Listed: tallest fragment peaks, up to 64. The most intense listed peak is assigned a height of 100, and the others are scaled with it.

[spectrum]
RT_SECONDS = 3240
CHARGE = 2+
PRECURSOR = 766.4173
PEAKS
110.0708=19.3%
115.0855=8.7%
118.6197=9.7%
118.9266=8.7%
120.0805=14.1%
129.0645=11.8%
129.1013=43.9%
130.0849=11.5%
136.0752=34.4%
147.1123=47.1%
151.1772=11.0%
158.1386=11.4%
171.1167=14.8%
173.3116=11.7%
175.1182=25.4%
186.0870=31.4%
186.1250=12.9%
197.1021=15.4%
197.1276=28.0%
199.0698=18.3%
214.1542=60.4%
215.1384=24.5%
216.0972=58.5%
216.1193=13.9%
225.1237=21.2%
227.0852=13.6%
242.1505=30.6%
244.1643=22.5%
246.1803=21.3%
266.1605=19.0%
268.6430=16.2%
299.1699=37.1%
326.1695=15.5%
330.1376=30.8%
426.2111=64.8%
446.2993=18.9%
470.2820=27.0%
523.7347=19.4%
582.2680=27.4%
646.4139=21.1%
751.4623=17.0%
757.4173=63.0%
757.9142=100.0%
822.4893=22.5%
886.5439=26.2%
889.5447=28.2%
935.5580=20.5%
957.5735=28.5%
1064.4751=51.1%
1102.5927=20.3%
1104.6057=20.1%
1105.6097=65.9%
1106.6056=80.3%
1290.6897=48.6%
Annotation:
147.1123	y1 +K
246.1803	y2 +V
446.2993	y4 +SL
646.4139	y6 +SL
889.5447	y9 +GSV
1105.6097	y11 +SE
1290.6897	y13 +GQ
242.1505	b2 +QL
299.1699	b3 +G
129.1013	y1-H2O
130.0849	y1-NH3
225.1237	b2-NH3
214.1542	a2
757.4173	p-H2O++
757.9142	p-NH3++
1106.6056	y11 isotope
Likeliest peptide: QLGQSEGSVSLSLVK
Reliability: 99%
Mods: none; Formula: C65H114N18O24; Precursor mass error: -3.5 ppm; Share of listed intensity explained: 45%; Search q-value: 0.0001; Species: Homo sapiens; Measured neutral mass: 1530.820 Da; Stretches of unproven order: Q1-L2, S5-E6, G7-V9, S10-L11, S12-L13

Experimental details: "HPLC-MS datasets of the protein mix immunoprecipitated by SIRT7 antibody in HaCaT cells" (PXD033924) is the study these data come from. Species of origin: Homo sapiens. Recorded for this sample: strain: HaCaT; material: keratinocyte cell lysate; medium: DMEM with 10% fetal bovine serum. The digest was prepared with trypsin. Spectra were acquired by HCD fragmentation; the instrument was Orbitrap Fusion.